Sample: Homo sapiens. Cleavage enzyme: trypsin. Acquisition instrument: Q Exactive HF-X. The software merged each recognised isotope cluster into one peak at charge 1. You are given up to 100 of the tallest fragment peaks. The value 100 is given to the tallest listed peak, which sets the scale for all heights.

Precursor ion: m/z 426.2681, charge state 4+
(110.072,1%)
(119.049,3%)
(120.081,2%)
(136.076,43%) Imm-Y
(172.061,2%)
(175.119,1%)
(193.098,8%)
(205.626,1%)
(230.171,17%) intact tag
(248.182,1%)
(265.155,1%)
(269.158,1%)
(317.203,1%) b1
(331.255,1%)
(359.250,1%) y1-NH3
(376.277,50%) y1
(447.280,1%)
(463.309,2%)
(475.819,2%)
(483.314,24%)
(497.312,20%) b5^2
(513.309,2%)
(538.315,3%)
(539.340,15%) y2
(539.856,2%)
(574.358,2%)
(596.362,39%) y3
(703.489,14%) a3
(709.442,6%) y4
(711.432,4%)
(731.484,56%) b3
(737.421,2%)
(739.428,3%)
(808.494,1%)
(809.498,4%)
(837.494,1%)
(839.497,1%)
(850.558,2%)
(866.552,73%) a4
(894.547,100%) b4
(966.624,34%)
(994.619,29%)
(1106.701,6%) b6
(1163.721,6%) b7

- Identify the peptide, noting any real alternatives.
  [+229.1629]-SGK[+229.1629]YVLGYK[+229.1629] [0.99]